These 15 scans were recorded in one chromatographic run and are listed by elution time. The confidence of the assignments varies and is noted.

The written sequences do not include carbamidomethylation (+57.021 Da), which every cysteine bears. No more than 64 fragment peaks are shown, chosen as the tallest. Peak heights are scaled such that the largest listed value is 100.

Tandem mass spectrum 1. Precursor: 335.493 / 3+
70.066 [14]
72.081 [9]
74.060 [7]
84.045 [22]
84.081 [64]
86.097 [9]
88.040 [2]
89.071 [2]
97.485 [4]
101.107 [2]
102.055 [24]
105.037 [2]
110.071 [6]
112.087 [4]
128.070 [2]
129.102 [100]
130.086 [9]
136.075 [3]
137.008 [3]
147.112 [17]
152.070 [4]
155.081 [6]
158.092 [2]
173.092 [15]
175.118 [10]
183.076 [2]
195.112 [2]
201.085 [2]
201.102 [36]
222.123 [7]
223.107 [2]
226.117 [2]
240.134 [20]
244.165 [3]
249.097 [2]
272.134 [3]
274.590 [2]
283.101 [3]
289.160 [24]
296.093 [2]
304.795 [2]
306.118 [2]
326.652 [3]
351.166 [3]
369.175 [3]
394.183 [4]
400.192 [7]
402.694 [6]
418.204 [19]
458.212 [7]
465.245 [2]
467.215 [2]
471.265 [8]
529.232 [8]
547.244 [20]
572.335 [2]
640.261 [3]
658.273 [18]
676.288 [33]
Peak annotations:
* 175.118 = y1
* 289.160 = y2
* 418.204 = y3
* 547.244 = y4
* 676.288 = y5
* 402.694 = y6²⁺
* 467.215 = y7²⁺
* 201.085 = b2
* 158.092 = y1-NH3
* 272.134 = y2-NH3
* 400.192 = y3-H2O
* 529.232 = y4-H2O
* 658.273 = y5-H2O
* 394.183 = y6-NH3²⁺
* 458.212 = y7-H2O²⁺
* 183.076 = b2-H2O
* 173.092 = a2
* 84.045 = imm(E-H2O)
* 84.081 = imm(K-NH3)
* 101.107 = imm(K)
* 102.055 = imm(E)
* 112.087 = imm(R-NH3)
Potential peptides:
1. AEKEEENR (prob. 99%)
Elemental formula: C39H65N13O18

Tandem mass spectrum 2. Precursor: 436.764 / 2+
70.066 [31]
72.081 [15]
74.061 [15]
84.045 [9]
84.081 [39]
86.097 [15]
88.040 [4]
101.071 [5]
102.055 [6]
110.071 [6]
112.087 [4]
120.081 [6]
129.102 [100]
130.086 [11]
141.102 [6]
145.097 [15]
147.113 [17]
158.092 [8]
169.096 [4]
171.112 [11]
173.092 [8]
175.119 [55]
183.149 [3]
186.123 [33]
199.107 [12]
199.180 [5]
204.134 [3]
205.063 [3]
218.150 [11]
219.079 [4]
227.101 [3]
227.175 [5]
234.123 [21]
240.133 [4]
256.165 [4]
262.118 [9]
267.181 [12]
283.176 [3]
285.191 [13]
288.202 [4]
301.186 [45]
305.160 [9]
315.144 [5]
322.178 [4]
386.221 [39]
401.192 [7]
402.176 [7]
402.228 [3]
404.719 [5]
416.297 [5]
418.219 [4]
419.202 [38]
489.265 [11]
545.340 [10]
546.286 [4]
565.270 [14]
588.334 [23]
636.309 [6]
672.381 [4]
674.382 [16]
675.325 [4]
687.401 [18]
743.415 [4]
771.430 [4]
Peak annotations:
* 147.113 = y1
* 204.134 = y2
* 301.186 = y3
* 489.265 = y5
* 588.334 = y6
* 687.401 = y7
* 186.123 = b2
* 285.191 = b3
* 129.102 = y1-H2O
* 130.086 = y1-NH3
* 283.176 = y3-H2O
* 169.096 = b2-NH3
* 267.181 = b3-H2O
* 70.066 = imm(P)
* 72.081 = imm(V)
* 74.061 = imm(T)
* 84.081 = imm(K-NH3)
Potential peptides:
1. GKVVSTPGK (prob. 99%)
Elemental formula: C38H69N11O12
Organism: Macaca mulatta

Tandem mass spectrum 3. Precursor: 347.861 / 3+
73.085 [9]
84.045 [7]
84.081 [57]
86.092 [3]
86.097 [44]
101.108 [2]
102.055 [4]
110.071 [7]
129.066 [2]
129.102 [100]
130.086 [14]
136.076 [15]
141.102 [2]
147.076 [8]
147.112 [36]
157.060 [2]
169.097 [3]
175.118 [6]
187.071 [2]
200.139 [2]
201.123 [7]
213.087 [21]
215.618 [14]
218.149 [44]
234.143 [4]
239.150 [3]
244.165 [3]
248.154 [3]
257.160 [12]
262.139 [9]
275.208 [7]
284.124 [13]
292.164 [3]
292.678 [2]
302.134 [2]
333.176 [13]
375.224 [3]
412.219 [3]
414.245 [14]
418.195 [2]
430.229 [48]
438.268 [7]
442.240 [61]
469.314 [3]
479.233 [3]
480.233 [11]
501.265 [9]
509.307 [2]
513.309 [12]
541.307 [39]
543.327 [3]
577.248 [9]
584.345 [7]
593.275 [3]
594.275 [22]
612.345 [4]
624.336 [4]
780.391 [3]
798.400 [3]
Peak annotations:
* 147.112 = y1
* 218.149 = y2
* 333.176 = y3
* 430.229 = y4
* 215.618 = y4²⁺
* 501.265 = y5
* 442.240 = b4
* 541.307 = b5
* 612.345 = b6
* 129.102 = y1-H2O
* 130.086 = y1-NH3
* 200.139 = y2-H2O
* 201.123 = y2-NH3
* 412.219 = y4-H2O
* 239.150 = b2-NH3
* 414.245 = a4
* 284.124 = int. APD
* 84.045 = imm(E-H2O)
* 84.081 = imm(K-NH3)
* 101.108 = imm(K)
* 102.055 = imm(E)
Potential peptides:
1. VRGEVAPDAK (prob. 99%)
Elemental formula: C44H76N14O15
Apparently also in the isolation window: LKSSDAYKK, 3+, precursor 347.20. Ions: y2 275.208, y3 438.268, y4 509.307, y5 624.336, y7 798.400

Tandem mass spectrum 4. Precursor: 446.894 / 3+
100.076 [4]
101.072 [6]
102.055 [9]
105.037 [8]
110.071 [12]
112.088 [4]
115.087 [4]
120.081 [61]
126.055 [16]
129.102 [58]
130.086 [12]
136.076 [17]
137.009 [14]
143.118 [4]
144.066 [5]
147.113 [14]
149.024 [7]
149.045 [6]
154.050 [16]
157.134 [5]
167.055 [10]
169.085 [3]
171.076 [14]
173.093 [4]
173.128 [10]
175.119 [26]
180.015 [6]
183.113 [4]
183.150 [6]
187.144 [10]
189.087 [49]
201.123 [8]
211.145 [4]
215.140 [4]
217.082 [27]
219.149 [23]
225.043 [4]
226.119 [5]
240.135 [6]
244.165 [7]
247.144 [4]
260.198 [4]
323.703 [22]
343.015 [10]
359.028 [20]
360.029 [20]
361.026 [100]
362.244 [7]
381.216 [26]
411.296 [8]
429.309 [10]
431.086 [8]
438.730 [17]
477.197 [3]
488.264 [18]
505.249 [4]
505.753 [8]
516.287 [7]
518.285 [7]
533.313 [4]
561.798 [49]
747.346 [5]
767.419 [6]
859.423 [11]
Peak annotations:
* 175.119 = y1
* 533.313 = y4
* 323.703 = y5²⁺
* 381.216 = y6²⁺
* 438.730 = y7²⁺
* 488.264 = y8²⁺
* 561.798 = y9²⁺
* 217.082 = b2
* 516.287 = y4-NH3
* 859.423 = y7-NH3
* 189.087 = a2
* 477.197 = int. FVDD
* 102.055 = imm(E)
* 112.088 = imm(R-NH3)
* 120.081 = imm(F)
Potential peptides:
1. SEFVDDITTRR (prob. 99%)
Elemental formula: C56H91N17O21

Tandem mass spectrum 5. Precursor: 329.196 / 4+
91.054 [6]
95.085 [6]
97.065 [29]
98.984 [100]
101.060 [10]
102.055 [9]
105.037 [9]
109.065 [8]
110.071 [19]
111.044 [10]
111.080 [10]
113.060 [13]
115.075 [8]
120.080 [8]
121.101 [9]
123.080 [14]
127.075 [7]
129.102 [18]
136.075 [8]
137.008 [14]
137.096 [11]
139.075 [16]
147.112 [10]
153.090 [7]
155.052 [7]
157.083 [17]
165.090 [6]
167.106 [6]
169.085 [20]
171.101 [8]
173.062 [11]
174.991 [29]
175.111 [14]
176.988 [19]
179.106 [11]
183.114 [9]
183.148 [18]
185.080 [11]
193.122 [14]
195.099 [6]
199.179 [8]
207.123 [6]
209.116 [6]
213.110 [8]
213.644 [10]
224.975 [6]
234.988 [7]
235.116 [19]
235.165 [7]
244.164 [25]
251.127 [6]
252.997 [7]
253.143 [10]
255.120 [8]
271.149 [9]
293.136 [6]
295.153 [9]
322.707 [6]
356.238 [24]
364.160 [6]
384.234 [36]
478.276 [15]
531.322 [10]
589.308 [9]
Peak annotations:
* 147.112 = y1
* 244.164 = y2
* 478.276 = y4
* 384.234 = b3
* 129.102 = y1-H2O
* 589.308 = y5-H2O
* 295.153 = y5-H2O²⁺
* 356.238 = a3
* 102.055 = imm(E)
* 110.071 = imm(H)
Potential peptides:
1. LNRIPIEPHPK (prob. 90%)
Elemental formula: C60H100N18O15

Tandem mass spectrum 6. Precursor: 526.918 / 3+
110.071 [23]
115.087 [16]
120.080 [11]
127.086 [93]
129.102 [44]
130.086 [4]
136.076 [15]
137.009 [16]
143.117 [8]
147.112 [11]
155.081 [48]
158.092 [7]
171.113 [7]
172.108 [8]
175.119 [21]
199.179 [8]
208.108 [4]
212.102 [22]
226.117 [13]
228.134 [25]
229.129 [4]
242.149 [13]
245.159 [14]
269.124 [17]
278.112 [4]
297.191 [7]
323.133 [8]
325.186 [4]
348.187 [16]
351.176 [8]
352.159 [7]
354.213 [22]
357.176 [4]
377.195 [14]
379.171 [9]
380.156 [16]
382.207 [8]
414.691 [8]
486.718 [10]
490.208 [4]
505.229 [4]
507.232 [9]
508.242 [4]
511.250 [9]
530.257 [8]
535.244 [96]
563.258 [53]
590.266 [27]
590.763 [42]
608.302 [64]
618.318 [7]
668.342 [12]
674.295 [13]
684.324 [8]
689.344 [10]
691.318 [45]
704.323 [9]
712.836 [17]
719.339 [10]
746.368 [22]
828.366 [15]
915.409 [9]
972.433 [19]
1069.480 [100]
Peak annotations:
* 175.119 = y1
* 377.195 = y3
* 563.258 = y5
* 691.318 = y6
* 414.691 = y7²⁺
* 915.409 = y8
* 972.433 = y9
* 486.718 = y9²⁺
* 1069.480 = y10
* 535.244 = y10²⁺
* 684.324 = y13²⁺
* 712.836 = y14²⁺
* 155.081 = b2
* 212.102 = b3
* 269.124 = b4
* 382.207 = b5
* 158.092 = y1-NH3
* 229.129 = y2-NH3
* 674.295 = y6-NH3
* 590.266 = y11-H2O²⁺
* 590.763 = y11-NH3²⁺
* 704.323 = y14-NH3²⁺
* 127.086 = a2
* 354.213 = a5
* 143.117 = int. GL-CO
* 171.113 = int. GL
* 226.117 = int. QP
* 228.134 = int. GGL
* 242.149 = int. LQ
* 325.186 = int. PGGL
* 379.171 = int. PGSH
* 507.232 = int. PGSHQ
* 110.071 = imm(H)
Potential peptides:
1. GPGGLQPGSHQGEMAR (prob. 99%)
Elemental formula: C64H103N23O22S
Organism: Macaca mulatta

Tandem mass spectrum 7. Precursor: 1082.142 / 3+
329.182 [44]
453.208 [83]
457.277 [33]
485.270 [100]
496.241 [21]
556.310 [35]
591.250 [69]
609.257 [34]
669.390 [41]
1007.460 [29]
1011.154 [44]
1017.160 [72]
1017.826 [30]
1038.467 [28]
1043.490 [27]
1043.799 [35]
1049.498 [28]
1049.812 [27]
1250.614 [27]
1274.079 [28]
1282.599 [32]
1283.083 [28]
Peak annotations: -
Potential peptides: unassigned

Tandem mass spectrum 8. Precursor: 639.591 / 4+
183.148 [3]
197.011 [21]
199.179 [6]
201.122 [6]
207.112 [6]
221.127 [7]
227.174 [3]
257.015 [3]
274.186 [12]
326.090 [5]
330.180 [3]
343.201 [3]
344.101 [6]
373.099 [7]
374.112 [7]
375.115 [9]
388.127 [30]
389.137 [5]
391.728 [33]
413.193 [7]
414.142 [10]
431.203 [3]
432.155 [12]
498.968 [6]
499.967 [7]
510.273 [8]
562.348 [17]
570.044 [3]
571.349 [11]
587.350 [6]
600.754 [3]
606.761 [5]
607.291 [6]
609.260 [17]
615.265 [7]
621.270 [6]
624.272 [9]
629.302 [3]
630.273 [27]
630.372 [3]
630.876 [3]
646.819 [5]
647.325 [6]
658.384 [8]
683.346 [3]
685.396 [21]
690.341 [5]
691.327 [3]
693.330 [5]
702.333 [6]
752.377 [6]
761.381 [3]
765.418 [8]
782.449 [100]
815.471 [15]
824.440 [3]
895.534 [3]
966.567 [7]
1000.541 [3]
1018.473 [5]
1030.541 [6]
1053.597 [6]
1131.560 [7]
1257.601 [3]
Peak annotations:
* 274.186 = y2
* 685.396 = y6
* 343.201 = y6²⁺
* 782.449 = y7
* 391.728 = y7²⁺
* 895.534 = y8
* 966.567 = y9
* 1053.597 = y10
* 1018.473 = b9
* 1131.560 = b10
* 702.333 = b13²⁺
* 765.418 = y7-NH3
* 330.180 = b3-H2O
* 1257.601 = b12-H2O
* 629.302 = b12-H2O²⁺
* 693.330 = b13-H2O²⁺
* 207.112 = a2
Potential peptides:
1. FSLYQHQGGLGSQVSALPPNSLVR (prob. 90%)
Elemental formula: C114H179N33O34

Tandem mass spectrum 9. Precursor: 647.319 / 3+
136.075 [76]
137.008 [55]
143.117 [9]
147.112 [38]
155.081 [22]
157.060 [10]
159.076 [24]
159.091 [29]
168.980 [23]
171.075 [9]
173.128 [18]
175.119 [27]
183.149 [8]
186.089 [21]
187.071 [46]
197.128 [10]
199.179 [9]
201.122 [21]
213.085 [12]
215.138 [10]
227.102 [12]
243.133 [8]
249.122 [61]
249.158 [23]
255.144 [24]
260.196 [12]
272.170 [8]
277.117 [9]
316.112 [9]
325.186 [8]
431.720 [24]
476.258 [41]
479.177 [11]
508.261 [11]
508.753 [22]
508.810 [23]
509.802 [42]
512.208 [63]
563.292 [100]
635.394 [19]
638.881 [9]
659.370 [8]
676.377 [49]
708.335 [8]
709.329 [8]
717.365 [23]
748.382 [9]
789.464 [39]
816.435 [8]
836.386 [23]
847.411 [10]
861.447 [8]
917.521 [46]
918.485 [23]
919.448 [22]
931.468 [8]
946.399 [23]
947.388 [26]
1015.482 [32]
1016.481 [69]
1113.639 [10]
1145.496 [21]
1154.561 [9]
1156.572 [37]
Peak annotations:
* 175.119 = y1
* 272.170 = y2
* 476.258 = y4
* 563.292 = y5
* 676.377 = y6
* 789.464 = y7
* 917.521 = y8
* 1113.639 = y10
* 187.071 = b2
* 316.112 = b3
* 255.144 = y2-NH3
* 159.076 = a2
* 325.186 = int. PVQ
* 512.208 = int. PGGGQD
Potential peptides:
1. GEEPGGGQDPVQLLSGFPR (prob. 99%)
Elemental formula: C84H130N24O29

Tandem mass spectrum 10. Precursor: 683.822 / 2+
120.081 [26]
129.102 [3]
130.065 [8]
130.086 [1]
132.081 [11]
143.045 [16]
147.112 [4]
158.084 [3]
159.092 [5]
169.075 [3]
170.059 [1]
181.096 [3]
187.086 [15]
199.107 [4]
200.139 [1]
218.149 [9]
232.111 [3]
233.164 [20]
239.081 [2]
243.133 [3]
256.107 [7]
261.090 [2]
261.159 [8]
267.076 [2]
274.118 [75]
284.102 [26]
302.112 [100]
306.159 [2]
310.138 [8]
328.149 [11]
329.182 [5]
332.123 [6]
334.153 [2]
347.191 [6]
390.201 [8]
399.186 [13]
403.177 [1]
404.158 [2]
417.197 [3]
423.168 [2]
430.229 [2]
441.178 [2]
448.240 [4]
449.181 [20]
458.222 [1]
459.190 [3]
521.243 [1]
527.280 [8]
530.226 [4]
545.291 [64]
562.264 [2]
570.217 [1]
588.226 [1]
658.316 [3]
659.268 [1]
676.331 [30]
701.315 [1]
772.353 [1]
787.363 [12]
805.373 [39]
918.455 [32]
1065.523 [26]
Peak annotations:
* 147.112 = y1
* 218.149 = y2
* 347.191 = y3
* 448.240 = y4
* 545.291 = y5
* 676.331 = y6
* 805.373 = y7
* 918.455 = y8
* 1065.523 = y9
* 302.112 = b2
* 449.181 = b3
* 562.264 = b4
* 129.102 = y1-H2O
* 130.086 = y1-NH3
* 200.139 = y2-H2O
* 329.182 = y3-H2O
* 430.229 = y4-H2O
* 527.280 = y5-H2O
* 658.316 = y6-H2O
* 787.363 = y7-H2O
* 284.102 = b2-H2O
* 274.118 = a2
* 181.096 = int. PT-H2O
* 199.107 = int. PT
* 233.164 = int. FI-CO
* 243.133 = int. IE
* 261.090 = int. EM
* 261.159 = int. FI
* 306.159 = int. WF-CO
* 310.138 = int. PTE-H2O
* 328.149 = int. PTE
* 334.153 = int. WF
* 390.201 = int. FIE
* 399.186 = int. PTEA
* 459.190 = int. EMPT
* 521.243 = int. FIEM
* 120.081 = imm(F)
* 159.092 = imm(W)
Potential peptides:
1. DWFIEMPTEAK (prob. 99%)
Elemental formula: C63H91N13O19S

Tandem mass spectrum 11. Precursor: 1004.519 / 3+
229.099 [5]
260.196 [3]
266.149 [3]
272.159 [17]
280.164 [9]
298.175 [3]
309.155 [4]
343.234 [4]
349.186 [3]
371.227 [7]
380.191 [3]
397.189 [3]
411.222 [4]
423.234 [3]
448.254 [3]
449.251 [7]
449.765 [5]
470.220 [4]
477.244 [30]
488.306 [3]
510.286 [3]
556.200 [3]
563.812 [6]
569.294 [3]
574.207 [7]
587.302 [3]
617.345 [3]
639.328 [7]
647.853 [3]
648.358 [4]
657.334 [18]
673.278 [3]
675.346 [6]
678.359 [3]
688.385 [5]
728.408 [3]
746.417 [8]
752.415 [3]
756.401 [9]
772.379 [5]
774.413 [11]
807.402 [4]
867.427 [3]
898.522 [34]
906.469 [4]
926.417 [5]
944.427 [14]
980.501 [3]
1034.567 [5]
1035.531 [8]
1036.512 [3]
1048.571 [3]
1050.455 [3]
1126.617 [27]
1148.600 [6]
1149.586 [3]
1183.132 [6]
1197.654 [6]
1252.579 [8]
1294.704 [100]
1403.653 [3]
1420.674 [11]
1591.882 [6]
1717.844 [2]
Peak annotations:
* 260.196 = y2
* 488.306 = y4
* 617.345 = y5
* 688.385 = y6
* 898.522 = y8
* 449.765 = y8²⁺
* 1126.617 = y10
* 563.812 = y10²⁺
* 1197.654 = y11
* 1294.704 = y12
* 647.853 = y12²⁺
* 1591.882 = y15
* 1034.567 = y21²⁺
* 272.159 = b3
* 371.227 = b4
* 587.302 = b6
* 772.379 = b8
* 944.427 = b10
* 1252.579 = b14
* 1420.674 = b16
* 1717.844 = b19
* 569.294 = b6-H2O
* 926.417 = b10-H2O
* 1403.653 = b16-NH3
* 343.234 = a4
* 229.099 = int. PM
* 266.149 = int. PAP
* 280.164 = int. PTV-H2O
* 298.175 = int. PTV
* 309.155 = int. PPGG
* 380.191 = int. PGGPA
* 397.189 = int. PAPM
* 411.222 = int. PLAE
* 477.244 = int. PPGGPA
* 648.358 = y12²⁺ iso1
Potential peptides:
1. SLAVSEGQGDPPGGPAPTVPAPMPLAEVELK (prob. 99%)
Elemental formula: C133H215N33O44S

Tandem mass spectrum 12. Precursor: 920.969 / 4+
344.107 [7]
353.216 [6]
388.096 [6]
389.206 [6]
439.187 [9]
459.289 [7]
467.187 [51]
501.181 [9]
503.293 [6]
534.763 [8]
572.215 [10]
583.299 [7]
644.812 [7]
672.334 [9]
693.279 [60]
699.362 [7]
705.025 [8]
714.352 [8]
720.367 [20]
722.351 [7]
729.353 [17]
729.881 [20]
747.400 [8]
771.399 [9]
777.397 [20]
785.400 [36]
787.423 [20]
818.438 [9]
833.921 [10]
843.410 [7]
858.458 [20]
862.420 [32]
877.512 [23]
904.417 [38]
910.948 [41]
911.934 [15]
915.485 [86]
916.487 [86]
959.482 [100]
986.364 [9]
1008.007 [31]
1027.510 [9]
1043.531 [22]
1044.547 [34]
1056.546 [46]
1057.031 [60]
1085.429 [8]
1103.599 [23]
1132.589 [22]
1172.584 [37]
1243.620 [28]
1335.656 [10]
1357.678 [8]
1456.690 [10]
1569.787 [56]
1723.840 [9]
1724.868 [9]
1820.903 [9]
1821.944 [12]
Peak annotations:
* 459.289 = y4
* 787.423 = y7
* 858.458 = y8
* 1044.547 = y9
* 1172.584 = y11
* 1335.656 = y12
* 1723.840 = y16
* 862.420 = y16²⁺
* 1820.903 = y17
* 910.948 = y17²⁺
* 959.482 = y18²⁺
* 1008.007 = y19²⁺
* 672.334 = y19³⁺
* 1056.546 = y20²⁺
* 467.187 = b4
* 693.279 = b6
* 1456.690 = b13
* 1569.787 = b14
* 785.400 = b14²⁺
* 833.921 = b15²⁺
* 699.362 = y6-NH3
* 1027.510 = y9-NH3
* 534.763 = b10-H2O²⁺
* 583.299 = int. PPPPGH
Potential peptides:
1. [+42.0106]-ASEHPEPPKAELQLPPPPPPGHYGAWAAQELQAK (prob. 90%)
Elemental formula: C169H250N44O49
Organism: Macaca mulatta

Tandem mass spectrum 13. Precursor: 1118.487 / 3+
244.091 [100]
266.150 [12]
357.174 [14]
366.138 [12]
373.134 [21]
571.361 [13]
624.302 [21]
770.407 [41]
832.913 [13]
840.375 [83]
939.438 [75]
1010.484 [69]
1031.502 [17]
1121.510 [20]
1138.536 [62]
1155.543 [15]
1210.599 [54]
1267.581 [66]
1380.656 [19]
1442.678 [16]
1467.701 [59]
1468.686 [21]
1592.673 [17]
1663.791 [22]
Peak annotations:
* 624.302 = y6
* 840.375 = y8
* 939.438 = y9
* 1010.484 = y10
* 1138.536 = y11
* 1267.581 = y12
* 1380.656 = y13
* 1467.701 = y14
* 1663.791 = y16
* 244.091 = b2
* 373.134 = b3
* 1121.510 = y11-NH3
* 1592.673 = b14-H3PO4
Potential peptides:
1. DQEPTTDMS[+79.9663]KQDSFPVSLEQAVTDSAMTSK (prob. 30%)
2. DQEPTTDMSKQDS[+79.9663]FPVSLEQAVTDSAMTSK (prob. 30%)
3. DQEPT[+79.9663]TDMSKQDSFPVSLEQAVTDSAMTSK (prob. 20%)
4. DQEPTT[+79.9663]DMSKQDSFPVSLEQAVTDSAMTSK (prob. 15%)
The peaks do not settle the modification site.

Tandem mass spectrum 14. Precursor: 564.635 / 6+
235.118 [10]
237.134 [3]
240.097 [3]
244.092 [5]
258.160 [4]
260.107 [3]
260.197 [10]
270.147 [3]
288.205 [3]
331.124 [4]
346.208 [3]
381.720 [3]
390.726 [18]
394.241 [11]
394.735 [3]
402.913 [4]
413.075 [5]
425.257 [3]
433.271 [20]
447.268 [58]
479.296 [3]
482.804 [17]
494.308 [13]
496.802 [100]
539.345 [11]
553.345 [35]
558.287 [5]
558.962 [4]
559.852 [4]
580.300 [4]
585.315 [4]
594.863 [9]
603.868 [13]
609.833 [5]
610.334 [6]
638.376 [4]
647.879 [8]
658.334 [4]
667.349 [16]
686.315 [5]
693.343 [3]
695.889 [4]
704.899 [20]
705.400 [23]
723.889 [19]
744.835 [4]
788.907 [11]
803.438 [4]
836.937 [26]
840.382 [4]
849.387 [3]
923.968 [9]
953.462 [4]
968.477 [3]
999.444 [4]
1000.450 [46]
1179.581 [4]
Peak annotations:
* 260.197 = y2
* 494.308 = y4
* 705.400 = y6
* 609.833 = y10²⁺
* 667.349 = y11²⁺
* 723.889 = y12²⁺
* 836.937 = y14²⁺
* 558.287 = y14³⁺
* 923.968 = y16²⁺
* 390.726 = b7²⁺
* 447.268 = b8²⁺
* 496.802 = b9²⁺
* 553.345 = b10²⁺
* 603.868 = b11²⁺
* 402.913 = b11³⁺
* 704.899 = b13²⁺
* 658.334 = y11-H2O²⁺
* 381.720 = b7-H2O²⁺
* 594.863 = b11-H2O²⁺
* 638.376 = b12-H2O²⁺
* 695.889 = b13-H2O²⁺
* 803.438 = b15-H2O²⁺
* 235.118 = int. PH
* 244.092 = int. DQ
* 270.147 = int. TPA
* 331.124 = int. SDQ
* 610.334 = y10²⁺ iso1
Potential peptides:
1. RRPTPATLVLTSDQSSPEIDEDRIPNPHLK (prob. 90%)
Elemental formula: C145H240N44O49
Organism: Macaca mulatta

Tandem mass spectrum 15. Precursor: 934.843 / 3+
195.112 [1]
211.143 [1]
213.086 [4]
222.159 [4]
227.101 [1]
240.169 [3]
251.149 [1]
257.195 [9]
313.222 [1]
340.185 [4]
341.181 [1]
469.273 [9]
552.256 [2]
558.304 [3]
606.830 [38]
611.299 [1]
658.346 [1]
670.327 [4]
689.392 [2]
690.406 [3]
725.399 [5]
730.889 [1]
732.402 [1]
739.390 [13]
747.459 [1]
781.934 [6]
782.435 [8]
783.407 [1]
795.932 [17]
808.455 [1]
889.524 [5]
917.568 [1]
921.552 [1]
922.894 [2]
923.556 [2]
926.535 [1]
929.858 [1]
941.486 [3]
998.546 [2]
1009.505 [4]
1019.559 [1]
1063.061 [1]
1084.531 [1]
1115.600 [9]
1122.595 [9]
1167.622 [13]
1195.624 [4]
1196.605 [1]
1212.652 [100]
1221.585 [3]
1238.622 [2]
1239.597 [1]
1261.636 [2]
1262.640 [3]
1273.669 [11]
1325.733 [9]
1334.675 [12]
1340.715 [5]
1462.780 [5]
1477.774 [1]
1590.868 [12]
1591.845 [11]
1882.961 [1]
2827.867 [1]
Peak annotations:
* 689.392 = y6
* 1115.600 = y10
* 558.304 = y10²⁺
* 1212.652 = y11
* 606.830 = y11²⁺
* 1325.733 = y12
* 1462.780 = y13
* 941.486 = y17²⁺
* 1167.622 = y21²⁺
* 1273.669 = y23²⁺
* 257.195 = b2
* 469.273 = b4
* 808.455 = b7
* 1340.715 = b12
* 1477.774 = b13
* 739.390 = b13²⁺
* 1590.868 = b14
* 795.932 = b14²⁺
* 1195.624 = y11-NH3
* 240.169 = b2-NH3
* 195.112 = int. PP
* 211.143 = int. PL
* 213.086 = int. PD
* 227.101 = int. PE
* 251.149 = int. HL
* 340.185 = int. PLE
* 341.181 = int. KPD
* 611.299 = int. PPESLS
Potential peptides:
1. KKPDPLEIGYQAHLPPESLSQLVSR (prob. 90%)
Elemental formula: C126H204N34O38

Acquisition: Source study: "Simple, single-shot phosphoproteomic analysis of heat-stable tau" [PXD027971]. Species in the dataset: Macaca mulatta and Rattus norvegicus. The study develops an antibody-free, single-shot LC-MS/MS method to profile phosphorylation across the whole heat-stable tau protein, first in young versus aged rat frontal cortex and then in rhesus macaque prefrontal cortex. Macaques of different ages, young (<18 years) and aged (>18 years), including an aged animal with known low tau phosphorylation, were analysed. Each sample was run as total lysate and after TiO2 phosphopeptide enrichment, using either DTT or TCEP reduction. Experimental condition: material: dorsolateral prefrontal cortex; time: 25.3 years of age; age group: aged; extract: heat-stable fraction, total lysate (unenriched). The proteins underwent trypsin digestion. Data acquired on Q Exactive.